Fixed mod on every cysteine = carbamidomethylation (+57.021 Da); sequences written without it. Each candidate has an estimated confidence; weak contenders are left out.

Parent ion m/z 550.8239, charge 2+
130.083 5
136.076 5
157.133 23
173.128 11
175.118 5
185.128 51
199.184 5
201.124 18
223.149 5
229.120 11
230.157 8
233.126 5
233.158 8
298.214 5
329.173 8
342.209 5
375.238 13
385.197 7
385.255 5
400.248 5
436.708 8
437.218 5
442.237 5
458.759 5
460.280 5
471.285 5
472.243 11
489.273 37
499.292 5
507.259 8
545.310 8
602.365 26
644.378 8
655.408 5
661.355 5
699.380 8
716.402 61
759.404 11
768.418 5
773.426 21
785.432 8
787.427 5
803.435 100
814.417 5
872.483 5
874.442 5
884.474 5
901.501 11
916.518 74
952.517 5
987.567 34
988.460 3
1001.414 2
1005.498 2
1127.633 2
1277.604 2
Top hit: LALSNINSLR
How sure: 99%
Other candidates: none
Mods: none
Monoisotopic mass: 1099.6350 Da
Error: -1.6 ppm
Cleavages seen: 8 of 9
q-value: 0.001
Matched peaks:
157.133  a2
173.128  LS-CO internal
175.118  y1
185.128  b2
201.124  LS internal
298.214  b3
375.238  y3
458.759  y8++
472.243  y4-NH3
489.273  y4
499.292  b5
602.365  y5
699.380  y6-NH3
716.402  y6
785.432  y7-H2O
803.435  y7
916.518  y8
987.567  y9

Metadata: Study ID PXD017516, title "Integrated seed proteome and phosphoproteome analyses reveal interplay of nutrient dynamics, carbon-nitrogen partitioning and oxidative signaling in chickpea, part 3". Species: Cicer arietinum. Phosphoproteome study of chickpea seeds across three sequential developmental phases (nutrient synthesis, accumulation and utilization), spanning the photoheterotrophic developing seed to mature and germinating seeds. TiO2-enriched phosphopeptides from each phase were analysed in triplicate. Enzymatic digestion was performed using trypsin. For these measurements the instrument was TripleTOF 6600.